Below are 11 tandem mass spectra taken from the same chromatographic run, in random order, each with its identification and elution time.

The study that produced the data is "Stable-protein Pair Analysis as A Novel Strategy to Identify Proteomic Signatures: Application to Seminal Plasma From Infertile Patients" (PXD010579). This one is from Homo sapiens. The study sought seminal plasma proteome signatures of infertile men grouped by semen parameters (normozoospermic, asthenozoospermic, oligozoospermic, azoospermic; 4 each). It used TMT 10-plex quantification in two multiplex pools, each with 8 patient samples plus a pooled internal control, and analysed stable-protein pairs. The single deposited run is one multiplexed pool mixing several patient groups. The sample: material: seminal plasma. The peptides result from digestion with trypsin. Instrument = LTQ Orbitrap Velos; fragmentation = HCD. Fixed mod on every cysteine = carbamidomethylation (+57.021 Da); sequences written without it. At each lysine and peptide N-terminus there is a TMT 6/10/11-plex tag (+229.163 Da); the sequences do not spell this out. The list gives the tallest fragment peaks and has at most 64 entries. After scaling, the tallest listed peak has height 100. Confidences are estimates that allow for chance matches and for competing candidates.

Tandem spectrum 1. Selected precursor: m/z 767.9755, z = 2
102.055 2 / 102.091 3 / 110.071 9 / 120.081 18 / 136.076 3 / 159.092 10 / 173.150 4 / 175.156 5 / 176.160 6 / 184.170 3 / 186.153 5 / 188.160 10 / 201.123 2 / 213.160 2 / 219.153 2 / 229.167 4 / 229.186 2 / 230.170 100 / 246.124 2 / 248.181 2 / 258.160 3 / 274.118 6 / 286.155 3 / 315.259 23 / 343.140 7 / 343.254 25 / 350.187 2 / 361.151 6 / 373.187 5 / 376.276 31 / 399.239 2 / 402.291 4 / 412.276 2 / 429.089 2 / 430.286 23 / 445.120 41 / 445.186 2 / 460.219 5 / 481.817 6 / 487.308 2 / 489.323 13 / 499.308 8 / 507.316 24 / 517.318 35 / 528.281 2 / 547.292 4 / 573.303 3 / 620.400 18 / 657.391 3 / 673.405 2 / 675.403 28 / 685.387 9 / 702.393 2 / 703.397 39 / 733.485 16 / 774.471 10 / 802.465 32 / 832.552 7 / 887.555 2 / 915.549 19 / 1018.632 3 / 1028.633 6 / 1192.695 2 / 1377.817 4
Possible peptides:
* LSSWVLLMK, probability 99%
Interpreted peaks: {"y1 +K": 376.276, "y2 +M": 507.316, "y3 +L": 620.400, "y4 +L": 733.485, "y5 +V": 832.552, "y6 +W": 1018.632, "y8 +SS": 1192.695, "b1 +L": 343.254, "b2 +S": 430.286, "b3 +S": 517.318, "b4 +W": 703.397, "b5 +V": 802.465, "b6 +L": 915.549, "b7 +L": 1028.633, "b2-H2O": 412.276, "b3-H2O": 499.308, "b4-H2O": 685.387, "a1": 315.259, "a2": 402.291, "a3": 489.323, "a4": 675.403, "a5": 774.471, "a6": 887.555, "internal VL": 213.160, "internal SW-CO": 246.124, "internal WV-CO": 258.160, "internal SW": 274.118, "internal WV": 286.155, "internal SSW-H2O": 343.140, "internal SSW": 361.151, "internal SWV": 373.187, "internal WVL": 399.239, "internal SSWV": 460.219, "immonium W": 159.092, "cleaved tag": 230.170}
Eluted at 226.1 min

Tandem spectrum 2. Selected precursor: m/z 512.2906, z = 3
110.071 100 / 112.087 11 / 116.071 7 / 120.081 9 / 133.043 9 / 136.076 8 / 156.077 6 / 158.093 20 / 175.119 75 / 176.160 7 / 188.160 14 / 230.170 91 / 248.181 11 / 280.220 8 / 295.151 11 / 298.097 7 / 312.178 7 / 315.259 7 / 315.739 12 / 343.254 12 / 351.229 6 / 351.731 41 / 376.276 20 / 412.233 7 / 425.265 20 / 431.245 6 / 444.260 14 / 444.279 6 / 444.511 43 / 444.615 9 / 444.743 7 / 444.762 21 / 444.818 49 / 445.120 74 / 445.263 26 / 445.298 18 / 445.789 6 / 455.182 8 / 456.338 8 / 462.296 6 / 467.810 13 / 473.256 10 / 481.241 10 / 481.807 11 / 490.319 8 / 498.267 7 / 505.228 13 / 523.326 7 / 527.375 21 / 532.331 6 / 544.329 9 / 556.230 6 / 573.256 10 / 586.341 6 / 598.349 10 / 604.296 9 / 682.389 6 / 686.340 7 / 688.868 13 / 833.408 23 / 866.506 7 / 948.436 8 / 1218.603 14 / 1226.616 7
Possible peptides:
* KDFLTCHR, probability 99%
Interpreted peaks: {"y1 +R": 175.119, "y2 +H": 312.178, "y4 +TC": 573.256, "y5 +L": 686.340, "y6 +F": 833.408, "y7 +D": 948.436, "b2++ +KD": 351.731, "b3++ +F": 425.265, "b4++ +L": 481.807, "b5++ +T": 532.331, "y1-NH3": 158.093, "y2-NH3": 295.151, "y3-NH3": 455.182, "y4-NH3": 556.230, "b5-H2O++": 523.326, "immonium H": 110.071, "immonium R-NH3": 112.087, "immonium F": 120.081, "immonium C(cam)": 133.043, "cleaved tag": 230.170}
Eluted at 79.9 min

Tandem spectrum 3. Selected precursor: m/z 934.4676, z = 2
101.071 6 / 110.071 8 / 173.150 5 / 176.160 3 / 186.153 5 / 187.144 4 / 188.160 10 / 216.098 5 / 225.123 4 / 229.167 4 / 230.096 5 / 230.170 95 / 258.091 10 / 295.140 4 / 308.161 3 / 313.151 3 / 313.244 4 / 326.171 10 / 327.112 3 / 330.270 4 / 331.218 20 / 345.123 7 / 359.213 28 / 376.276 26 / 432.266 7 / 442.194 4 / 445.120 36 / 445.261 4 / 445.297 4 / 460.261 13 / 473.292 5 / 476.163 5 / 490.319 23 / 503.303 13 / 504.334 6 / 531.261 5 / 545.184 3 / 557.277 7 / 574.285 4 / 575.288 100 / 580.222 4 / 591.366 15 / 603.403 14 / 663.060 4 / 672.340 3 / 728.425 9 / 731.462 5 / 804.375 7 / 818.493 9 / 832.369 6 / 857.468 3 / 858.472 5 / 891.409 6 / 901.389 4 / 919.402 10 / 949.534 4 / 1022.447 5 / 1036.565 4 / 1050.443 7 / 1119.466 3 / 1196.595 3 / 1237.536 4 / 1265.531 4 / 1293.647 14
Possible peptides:
* ETDPCSMSQLNK, probability 99%
Interpreted peaks: {"y1 +K": 376.276, "y2 +N": 490.319, "y3 +L": 603.403, "y4 +Q": 731.462, "y5 +S": 818.493, "y6 +M": 949.534, "y7 +S": 1036.565, "y8 +C": 1196.595, "y9 +P": 1293.647, "b1 +E": 359.213, "b2 +T": 460.261, "b3 +D": 575.288, "b4 +P": 672.340, "b5 +C": 832.369, "b6 +S": 919.402, "b7 +M": 1050.443, "b9 +SQ": 1265.531, "y2-NH3": 473.292, "b3-H2O": 557.277, "b6-H2O": 901.389, "b8-H2O": 1119.466, "a1": 331.218, "a2": 432.266, "a5": 804.375, "a6": 891.409, "a7": 1022.447, "a9": 1237.536, "internal SQ": 216.098, "internal PC-CO": 230.096, "internal PC": 258.091, "internal PCS-H2O": 327.112, "internal PCS": 345.123, "internal PCSM": 476.163, "immonium Q": 101.071, "cleaved tag": 230.170}
Eluted at 106.4 min

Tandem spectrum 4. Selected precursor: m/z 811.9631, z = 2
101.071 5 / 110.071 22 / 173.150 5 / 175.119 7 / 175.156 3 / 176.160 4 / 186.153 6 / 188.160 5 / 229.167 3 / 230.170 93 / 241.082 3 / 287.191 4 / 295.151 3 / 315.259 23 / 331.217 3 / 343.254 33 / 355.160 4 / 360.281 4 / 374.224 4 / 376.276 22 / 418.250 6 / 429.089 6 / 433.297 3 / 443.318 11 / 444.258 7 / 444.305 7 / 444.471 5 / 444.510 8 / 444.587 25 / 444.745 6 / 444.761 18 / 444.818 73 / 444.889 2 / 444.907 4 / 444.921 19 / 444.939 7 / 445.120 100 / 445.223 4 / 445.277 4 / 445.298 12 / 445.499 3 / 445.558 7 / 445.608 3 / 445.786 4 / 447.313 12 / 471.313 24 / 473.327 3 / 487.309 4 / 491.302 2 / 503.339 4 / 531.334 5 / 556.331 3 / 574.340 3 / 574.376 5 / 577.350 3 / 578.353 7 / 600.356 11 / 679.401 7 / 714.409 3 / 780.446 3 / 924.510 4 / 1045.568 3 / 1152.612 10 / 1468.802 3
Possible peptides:
* LQPSSTTTMAK, probability 99%
Interpreted peaks: {"y1 +K": 376.276, "y2 +A": 447.313, "y3 +M": 578.353, "y4 +T": 679.401, "y5 +T": 780.446, "y9": 1152.612, "b1 +L": 343.254, "b2 +Q": 471.313, "b8": 1045.568, "a1": 315.259, "a2": 443.318, "immonium Q": 101.071, "cleaved tag": 230.170}
Eluted at 93.7 min

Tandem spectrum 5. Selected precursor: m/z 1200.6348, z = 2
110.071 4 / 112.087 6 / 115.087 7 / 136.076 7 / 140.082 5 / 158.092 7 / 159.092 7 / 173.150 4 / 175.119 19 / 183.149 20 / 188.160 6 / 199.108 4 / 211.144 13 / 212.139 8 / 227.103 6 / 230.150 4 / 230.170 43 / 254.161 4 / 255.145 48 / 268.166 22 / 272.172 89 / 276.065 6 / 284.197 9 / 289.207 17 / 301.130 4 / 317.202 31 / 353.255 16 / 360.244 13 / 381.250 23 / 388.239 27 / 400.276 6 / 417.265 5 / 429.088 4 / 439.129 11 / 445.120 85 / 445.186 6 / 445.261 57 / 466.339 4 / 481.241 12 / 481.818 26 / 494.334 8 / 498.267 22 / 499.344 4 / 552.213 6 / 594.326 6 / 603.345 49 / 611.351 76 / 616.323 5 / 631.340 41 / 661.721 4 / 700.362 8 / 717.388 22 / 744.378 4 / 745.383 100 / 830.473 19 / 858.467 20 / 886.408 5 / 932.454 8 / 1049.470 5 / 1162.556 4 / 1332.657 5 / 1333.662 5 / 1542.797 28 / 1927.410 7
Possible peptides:
* SAGWNIPIGLLYCDLPEPR, probability 99%
Interpreted peaks: {"y1 +R": 175.119, "y2 +P": 272.172, "y4 +PE": 498.267, "y5 +L": 611.351, "y7 +CD": 886.408, "y8 +Y": 1049.470, "y9 +L": 1162.556, "y11 +GL": 1332.657, "y13 +PI": 1542.797, "b1 +S": 317.202, "b2 +A": 388.239, "b3 +G": 445.261, "b4 +W": 631.340, "b5 +N": 745.383, "b6 +I": 858.467, "y1-NH3": 158.092, "y2-H2O": 254.161, "y2-NH3": 255.145, "y4-NH3": 481.241, "y5-NH3": 594.326, "a1": 289.207, "a2": 360.244, "a3": 417.265, "a4": 603.345, "a5": 717.388, "a6": 830.473, "internal IP-CO": 183.149, "internal PE-CO": 199.108, "internal IP": 211.144, "internal PE": 227.103, "internal PIG": 268.166, "internal CD": 276.065, "internal IGL": 284.197, "internal WN": 301.130, "internal IPIG": 381.250, "internal YCD": 439.129, "internal PIGLL": 494.334, "internal LYCD": 552.213, "immonium R-NH3": 112.087, "immonium Y": 136.076, "immonium W": 159.092, "cleaved tag": 230.170, "y11 isotope": 1333.662}
Eluted at 241.2 min

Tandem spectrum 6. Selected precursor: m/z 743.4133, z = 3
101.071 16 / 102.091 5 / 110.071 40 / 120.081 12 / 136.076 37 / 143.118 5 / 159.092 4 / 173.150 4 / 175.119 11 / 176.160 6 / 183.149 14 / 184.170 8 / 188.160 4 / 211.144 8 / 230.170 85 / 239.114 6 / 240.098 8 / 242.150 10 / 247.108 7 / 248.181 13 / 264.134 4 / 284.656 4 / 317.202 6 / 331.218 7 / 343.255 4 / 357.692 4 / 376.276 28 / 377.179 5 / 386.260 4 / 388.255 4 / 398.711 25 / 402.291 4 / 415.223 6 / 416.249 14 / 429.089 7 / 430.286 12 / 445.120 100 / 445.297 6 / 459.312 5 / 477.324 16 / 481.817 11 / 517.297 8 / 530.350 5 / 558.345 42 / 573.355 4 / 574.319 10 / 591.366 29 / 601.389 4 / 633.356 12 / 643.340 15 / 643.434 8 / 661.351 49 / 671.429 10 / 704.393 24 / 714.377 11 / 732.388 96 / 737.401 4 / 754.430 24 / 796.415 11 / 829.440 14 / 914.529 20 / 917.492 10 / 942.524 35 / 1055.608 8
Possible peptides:
* WTGSAPILQQYYNTK, probability 90%
Interpreted peaks: {"y1 +K": 376.276, "y2 +T": 477.324, "y3 +N": 591.366, "y4 +Y": 754.430, "y5 +Y": 917.492, "b1 +W": 416.249, "b2 +T": 517.297, "b3 +G": 574.319, "b4 +S": 661.351, "b5 +A": 732.388, "b6 +P": 829.440, "b7 +I": 942.524, "b8 +L": 1055.608, "y2-H2O": 459.312, "y3-H2O": 573.355, "b4-H2O": 643.340, "b5-H2O": 714.377, "a1": 388.255, "a4": 633.356, "a5": 704.393, "a7": 914.529, "precursor-H2O+++": 737.401, "internal PI-CO": 183.149, "internal PI": 211.144, "internal LQ": 242.150, "immonium Q": 101.071, "immonium Y": 136.076, "immonium W": 159.092, "cleaved tag": 230.170}
Eluted at 184.6 min

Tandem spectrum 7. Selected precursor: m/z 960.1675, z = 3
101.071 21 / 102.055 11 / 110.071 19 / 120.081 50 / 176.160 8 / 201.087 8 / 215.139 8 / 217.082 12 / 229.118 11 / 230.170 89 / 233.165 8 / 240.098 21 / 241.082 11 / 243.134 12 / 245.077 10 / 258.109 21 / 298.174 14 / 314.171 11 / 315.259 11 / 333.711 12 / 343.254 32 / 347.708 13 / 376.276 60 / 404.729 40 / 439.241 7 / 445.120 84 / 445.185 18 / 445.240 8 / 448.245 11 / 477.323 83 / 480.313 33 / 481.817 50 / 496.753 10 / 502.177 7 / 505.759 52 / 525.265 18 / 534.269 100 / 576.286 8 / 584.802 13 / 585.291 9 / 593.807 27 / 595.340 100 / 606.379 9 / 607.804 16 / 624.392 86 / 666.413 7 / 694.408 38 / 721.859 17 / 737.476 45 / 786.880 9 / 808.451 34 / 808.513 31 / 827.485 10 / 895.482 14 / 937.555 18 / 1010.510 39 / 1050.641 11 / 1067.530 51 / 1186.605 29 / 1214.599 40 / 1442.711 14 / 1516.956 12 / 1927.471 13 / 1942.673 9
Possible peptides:
* LHDVNSDGFLDEQELEALFTK, probability 99%
Interpreted peaks: {"y1 +K": 376.276, "y2 +T": 477.323, "y3 +F": 624.392, "y4 +L": 737.476, "y5 +A": 808.513, "y6 +E": 937.555, "y7 +L": 1050.641, "b1 +L": 343.254, "b2 +H": 480.313, "b3 +D": 595.340, "b3++": 298.174, "b4 +V": 694.408, "b4++": 347.708, "b5 +N": 808.451, "b5++": 404.729, "b6 +S": 895.482, "b6++": 448.245, "b7 +D": 1010.510, "b7++": 505.759, "b8 +G": 1067.530, "b8++": 534.269, "b9 +F": 1214.599, "b9++": 607.804, "b11 +LD": 1442.711, "b11++": 721.859, "y3-H2O": 606.379, "b6-H2O++": 439.241, "b7-H2O++": 496.753, "b8-H2O++": 525.265, "a1": 315.259, "a4": 666.413, "a9": 1186.605, "internal EA": 201.087, "internal EL-CO": 215.139, "internal DE-CO": 217.082, "internal LD": 229.118, "internal EQ-H2O": 240.098, "internal EL": 243.134, "internal DE": 245.077, "internal EQ": 258.109, "internal LEA": 314.171, "internal DEQE": 502.177, "immonium Q": 101.071, "immonium E": 102.055, "immonium H": 110.071, "immonium F": 120.081, "cleaved tag": 230.170}
Eluted at 233.2 min

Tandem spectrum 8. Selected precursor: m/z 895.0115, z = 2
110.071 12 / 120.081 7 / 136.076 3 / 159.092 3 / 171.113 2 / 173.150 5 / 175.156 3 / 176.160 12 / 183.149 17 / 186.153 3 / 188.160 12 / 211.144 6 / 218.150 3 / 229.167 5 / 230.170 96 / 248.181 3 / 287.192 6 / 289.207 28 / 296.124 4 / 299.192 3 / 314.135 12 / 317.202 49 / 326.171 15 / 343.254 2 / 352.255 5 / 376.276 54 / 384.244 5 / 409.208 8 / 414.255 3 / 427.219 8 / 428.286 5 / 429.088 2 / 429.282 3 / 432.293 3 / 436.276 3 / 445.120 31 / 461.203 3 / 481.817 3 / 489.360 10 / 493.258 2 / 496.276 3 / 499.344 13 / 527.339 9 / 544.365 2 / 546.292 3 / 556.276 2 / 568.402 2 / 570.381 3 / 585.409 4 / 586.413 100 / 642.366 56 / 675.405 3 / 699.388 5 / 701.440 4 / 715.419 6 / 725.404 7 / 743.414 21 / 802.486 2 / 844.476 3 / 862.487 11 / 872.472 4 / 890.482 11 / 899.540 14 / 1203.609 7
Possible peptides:
* SPIDTFPTDPIK, probability 99%
Interpreted peaks: {"y1 +K": 376.276, "y2 +I": 489.360, "y3 +P": 586.413, "y4 +D": 701.440, "y5 +T": 802.486, "y6 +P": 899.540, "b1 +S": 317.202, "b2 +P": 414.255, "b3 +I": 527.339, "b4 +D": 642.366, "b5 +T": 743.414, "b6 +F": 890.482, "b9 +PTD": 1203.609, "y3-H2O": 568.402, "b5-H2O": 725.404, "b6-H2O": 872.472, "a1": 289.207, "a3": 499.344, "a5": 715.419, "a6": 862.487, "internal PI-CO": 183.149, "internal PI": 211.144, "internal PTD-H2O": 296.124, "internal PTD": 314.135, "internal PID": 326.171, "internal PIDT": 427.219, "internal DTFP": 461.203, "immonium F": 120.081, "cleaved tag": 230.170}
Eluted at 164.7 min

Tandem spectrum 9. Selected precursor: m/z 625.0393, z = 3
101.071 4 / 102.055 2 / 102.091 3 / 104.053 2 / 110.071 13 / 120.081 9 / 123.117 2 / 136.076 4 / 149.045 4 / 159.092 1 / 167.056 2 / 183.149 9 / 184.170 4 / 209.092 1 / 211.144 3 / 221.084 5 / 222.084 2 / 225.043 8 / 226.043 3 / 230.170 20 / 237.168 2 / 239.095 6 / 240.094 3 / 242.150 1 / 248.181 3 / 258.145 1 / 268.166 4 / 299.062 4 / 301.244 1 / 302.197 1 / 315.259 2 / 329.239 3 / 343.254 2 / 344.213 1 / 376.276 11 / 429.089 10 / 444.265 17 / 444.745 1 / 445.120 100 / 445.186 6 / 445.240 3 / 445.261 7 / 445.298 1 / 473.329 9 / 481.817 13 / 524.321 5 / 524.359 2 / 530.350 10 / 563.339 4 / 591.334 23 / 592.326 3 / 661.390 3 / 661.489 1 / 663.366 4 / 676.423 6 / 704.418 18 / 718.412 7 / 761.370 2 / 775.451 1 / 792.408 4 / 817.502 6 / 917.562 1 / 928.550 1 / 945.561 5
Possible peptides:
* VDFILQPLGMGPK, probability 99%
Interpreted peaks: {"y1 +K": 376.276, "y2 +P": 473.329, "y2++": 237.168, "y3 +G": 530.350, "y4 +M": 661.390, "y5 +G": 718.412, "y7 +PL": 928.550, "b1 +V": 329.239, "b2 +D": 444.265, "b3 +F": 591.334, "b4 +I": 704.418, "b5 +L": 817.502, "b6 +Q": 945.561, "a1": 301.244, "a3": 563.339, "a4": 676.423, "a6": 917.562, "internal PLG": 268.166, "immonium Q": 101.071, "immonium M": 104.053, "immonium F": 120.081, "cleaved tag": 230.170}
Eluted at 218.0 min

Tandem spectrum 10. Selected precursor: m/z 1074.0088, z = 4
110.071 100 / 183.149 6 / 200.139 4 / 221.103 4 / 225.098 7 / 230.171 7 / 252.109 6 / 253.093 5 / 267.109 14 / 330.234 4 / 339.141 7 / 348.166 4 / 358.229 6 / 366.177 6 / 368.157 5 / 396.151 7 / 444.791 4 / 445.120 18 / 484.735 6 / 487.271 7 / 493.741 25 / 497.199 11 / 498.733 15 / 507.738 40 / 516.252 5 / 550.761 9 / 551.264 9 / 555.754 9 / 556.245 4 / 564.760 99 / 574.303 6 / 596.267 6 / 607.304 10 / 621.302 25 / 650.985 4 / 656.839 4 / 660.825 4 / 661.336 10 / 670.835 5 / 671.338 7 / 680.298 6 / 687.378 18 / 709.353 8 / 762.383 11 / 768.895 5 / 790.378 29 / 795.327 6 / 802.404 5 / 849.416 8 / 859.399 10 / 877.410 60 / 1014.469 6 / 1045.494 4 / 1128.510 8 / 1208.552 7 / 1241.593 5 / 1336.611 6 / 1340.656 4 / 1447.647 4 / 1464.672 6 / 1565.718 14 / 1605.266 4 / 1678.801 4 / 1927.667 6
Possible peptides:
* QESSESHNIVITEHEVAQDDHLTQQYNEDRNPIST, probability 99%
Interpreted peaks: {"y6": 687.378, "y7 +D": 802.404, "y9 +NE": 1045.494, "y10 +Y": 1208.552, "y11 +Q": 1336.611, "y12 +Q": 1464.672, "y13 +T": 1565.718, "y14 +L": 1678.801, "b1 +Q": 358.229, "b2 +E": 487.271, "b3 +S": 574.303, "b4 +S": 661.336, "b5 +E": 790.378, "b6 +S": 877.410, "b7 +H": 1014.469, "b7++": 507.738, "b8 +N": 1128.510, "b8++": 564.760, "b9 +I": 1241.593, "b9++": 621.302, "b10 +V": 1340.656, "b10++": 670.835, "y10-NH3++": 596.267, "y12-NH3": 1447.647, "b6-H2O": 859.399, "b7-H2O++": 498.733, "b8-H2O++": 555.754, "b8-NH3++": 556.245, "b12-H2O++": 768.895, "a1": 330.234, "a5": 762.383, "a6": 849.416, "internal SH": 225.098, "internal HN": 252.109, "internal DH": 253.093, "internal EH": 267.109, "internal SHN": 339.141, "internal HEV-H2O": 348.166, "internal HEV": 366.177, "internal TEH": 368.157, "internal EHE": 396.151, "internal TEHE": 497.199, "immonium H": 110.071, "cleaved tag": 230.171, "b10++ isotope": 671.338}
Eluted at 136.3 min

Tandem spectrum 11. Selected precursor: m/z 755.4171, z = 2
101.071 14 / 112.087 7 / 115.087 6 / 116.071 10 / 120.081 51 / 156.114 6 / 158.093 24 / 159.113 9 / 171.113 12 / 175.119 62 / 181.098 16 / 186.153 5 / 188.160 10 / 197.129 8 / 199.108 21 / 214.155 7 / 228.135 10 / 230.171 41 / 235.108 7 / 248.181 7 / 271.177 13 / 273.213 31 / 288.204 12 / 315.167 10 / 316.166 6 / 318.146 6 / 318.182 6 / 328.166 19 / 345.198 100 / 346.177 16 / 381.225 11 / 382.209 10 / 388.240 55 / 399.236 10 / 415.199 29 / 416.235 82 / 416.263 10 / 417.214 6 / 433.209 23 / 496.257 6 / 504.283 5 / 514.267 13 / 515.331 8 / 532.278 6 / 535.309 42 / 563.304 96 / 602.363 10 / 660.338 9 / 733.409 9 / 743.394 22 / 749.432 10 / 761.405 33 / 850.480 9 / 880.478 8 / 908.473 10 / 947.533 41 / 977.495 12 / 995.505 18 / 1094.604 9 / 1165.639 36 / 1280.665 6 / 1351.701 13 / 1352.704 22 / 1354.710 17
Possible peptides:
* DAFPTFSVQLR, probability 99%
Interpreted peaks: {"y1 +R": 175.119, "y2 +L": 288.204, "y3 +Q": 416.263, "y4 +V": 515.331, "y5 +S": 602.363, "y6 +F": 749.432, "y7 +T": 850.480, "y8 +P": 947.533, "y9 +F": 1094.604, "y10 +A": 1165.639, "b1 +D": 345.198, "b2 +A": 416.235, "b3 +F": 563.304, "b5 +PT": 761.405, "b6 +F": 908.473, "b7 +S": 995.505, "y1-NH3": 158.093, "y2-NH3": 271.177, "y3-NH3": 399.236, "b5-H2O": 743.394, "b7-H2O": 977.495, "a2": 388.240, "a3": 535.309, "a5": 733.409, "a6": 880.478, "internal PT-CO": 171.113, "internal PT-H2O": 181.098, "internal PT": 199.108, "internal VQ": 228.135, "internal FS": 235.108, "internal SVQ": 315.167, "internal AFP": 316.166, "internal FPT-H2O": 328.166, "internal FPT": 346.177, "internal AFPT": 417.214, "internal PTFS": 433.209, "internal PTFSV": 532.278, "internal PTFSVQ": 660.338, "immonium Q": 101.071, "immonium R-NH3": 112.087, "immonium F": 120.081, "cleaved tag": 230.171}
Eluted at 175.5 min